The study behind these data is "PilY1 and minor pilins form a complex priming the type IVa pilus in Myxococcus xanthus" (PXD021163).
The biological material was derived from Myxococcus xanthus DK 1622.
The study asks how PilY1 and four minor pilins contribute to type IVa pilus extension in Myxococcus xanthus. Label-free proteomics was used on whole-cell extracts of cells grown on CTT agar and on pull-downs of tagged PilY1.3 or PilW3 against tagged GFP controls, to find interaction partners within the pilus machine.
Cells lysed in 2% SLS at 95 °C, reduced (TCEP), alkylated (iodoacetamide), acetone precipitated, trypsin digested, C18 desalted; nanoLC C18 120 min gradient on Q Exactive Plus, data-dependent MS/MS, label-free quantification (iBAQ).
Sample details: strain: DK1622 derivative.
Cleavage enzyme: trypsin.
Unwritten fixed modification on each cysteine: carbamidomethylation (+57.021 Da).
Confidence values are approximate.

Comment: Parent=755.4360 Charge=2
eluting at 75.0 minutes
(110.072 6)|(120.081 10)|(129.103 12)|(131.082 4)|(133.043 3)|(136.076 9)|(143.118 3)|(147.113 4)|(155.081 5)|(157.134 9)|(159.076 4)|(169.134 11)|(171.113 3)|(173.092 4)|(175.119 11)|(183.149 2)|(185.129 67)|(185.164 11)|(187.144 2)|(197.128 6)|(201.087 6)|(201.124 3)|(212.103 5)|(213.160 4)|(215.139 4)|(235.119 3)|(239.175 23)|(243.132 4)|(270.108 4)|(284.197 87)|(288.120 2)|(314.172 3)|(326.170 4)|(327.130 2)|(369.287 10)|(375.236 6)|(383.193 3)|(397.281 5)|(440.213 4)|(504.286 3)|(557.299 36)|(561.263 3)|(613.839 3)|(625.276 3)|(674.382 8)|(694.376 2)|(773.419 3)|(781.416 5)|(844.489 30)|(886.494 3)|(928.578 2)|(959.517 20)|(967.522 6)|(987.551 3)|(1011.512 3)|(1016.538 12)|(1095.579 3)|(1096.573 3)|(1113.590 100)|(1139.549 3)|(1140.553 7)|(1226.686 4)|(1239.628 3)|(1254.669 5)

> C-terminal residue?
It is arginine (R).

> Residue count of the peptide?
A total of 15 residues.

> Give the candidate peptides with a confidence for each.
IAVIPGDGIGIEVTR
Estimated confidence: very high

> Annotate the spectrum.
1113.590 is y11 | 284.197 is b3 | 185.129 is b2 | 557.299 is y11^2 | 844.489 is y8 | 959.517 is y9 | 1016.538 is y10 | 185.164 is VI-28 internal | 175.119 is y1 | 369.287 is a4 | 157.134 is a2 | 674.382 is y6 | 375.236 is y3 | 155.081 is PG internal | 397.281 is b4 | 213.160 is VI internal | 215.139 is IE-28 internal | 1226.686 is y12 | 270.108 is PGD internal | 243.132 is IE internal | 440.213 is PGDGI internal | 171.113 is AV internal | 613.839 is y12^2 | 201.124 is VT internal | 1096.573 is y11-17 | 1095.579 is y11-18 | 143.118 is AV-28 internal | 383.193 is IPGD internal | 327.130 is PGDG internal

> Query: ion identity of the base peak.
What appears at m/z 1113.590 is y11, namely the last 11 residues (PGDGIGIEVTR), charge 1+.

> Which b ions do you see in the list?
b2, b3 and b4.

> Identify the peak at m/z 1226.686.
The ion y12 accounts for m/z 1226.686: the last 12 residues (IPGDGIGIEVTR), charge 1+.